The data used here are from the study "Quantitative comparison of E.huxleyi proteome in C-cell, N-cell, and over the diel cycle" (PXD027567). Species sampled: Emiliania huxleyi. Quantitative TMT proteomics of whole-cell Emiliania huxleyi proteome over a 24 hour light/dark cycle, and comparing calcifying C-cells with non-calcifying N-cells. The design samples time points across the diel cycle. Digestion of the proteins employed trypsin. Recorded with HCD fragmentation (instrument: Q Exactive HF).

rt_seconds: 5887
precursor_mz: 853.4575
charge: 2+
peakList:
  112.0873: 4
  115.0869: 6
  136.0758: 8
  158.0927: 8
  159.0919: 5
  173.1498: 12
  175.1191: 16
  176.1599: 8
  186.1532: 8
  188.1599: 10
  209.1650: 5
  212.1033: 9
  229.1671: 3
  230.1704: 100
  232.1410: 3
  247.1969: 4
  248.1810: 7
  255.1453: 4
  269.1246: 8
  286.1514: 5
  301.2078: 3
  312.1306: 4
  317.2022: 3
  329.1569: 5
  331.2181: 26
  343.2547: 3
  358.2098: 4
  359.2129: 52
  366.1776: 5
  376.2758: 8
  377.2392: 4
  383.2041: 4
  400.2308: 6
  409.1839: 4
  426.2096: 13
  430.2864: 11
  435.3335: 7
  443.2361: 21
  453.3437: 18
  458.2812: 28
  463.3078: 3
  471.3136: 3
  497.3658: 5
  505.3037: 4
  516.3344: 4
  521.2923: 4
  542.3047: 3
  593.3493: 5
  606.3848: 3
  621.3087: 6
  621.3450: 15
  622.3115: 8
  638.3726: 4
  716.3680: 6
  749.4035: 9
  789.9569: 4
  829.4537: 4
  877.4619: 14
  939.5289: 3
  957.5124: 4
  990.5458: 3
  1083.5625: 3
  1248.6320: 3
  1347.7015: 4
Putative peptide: [TMT6plex]-EVYQQLSSVPNGR (prob. 0.99)
Molecular formula: C71[13C]4H121N20[15N]O24; Monoisotopic mass: 1704.8998 Da; Precursor mass error: +0.4 ppm; Share of listed intensity explained: 65%; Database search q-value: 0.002; Measured neutral mass: 1704.900 Da; Residues the ladder does not order: P10-N11
Peak labels:
  175.1191 y1+
  232.1410 y2+
  443.2361 y4+
  542.3047 y5+
  716.3680 y7+
  829.4537 y8+
  957.5124 y9+
  1248.6320 y11+
  1347.7015 y12+
  359.2129 b1+
  458.2812 b2+
  621.3450 b3+
  749.4035 b4+
  877.4619 b5+
  990.5458 b6+
  158.0927 y1-NH3+
  329.1569 y3-NH3+
  426.2096 y4-NH3+
  331.2181 a1+
  430.2864 a2+
  593.3493 a3+
  212.1033 int. PN
  269.1246 int. PNG
  112.0873 immonium R-NH3
  136.0758 immonium Y
  230.1704 cleaved tag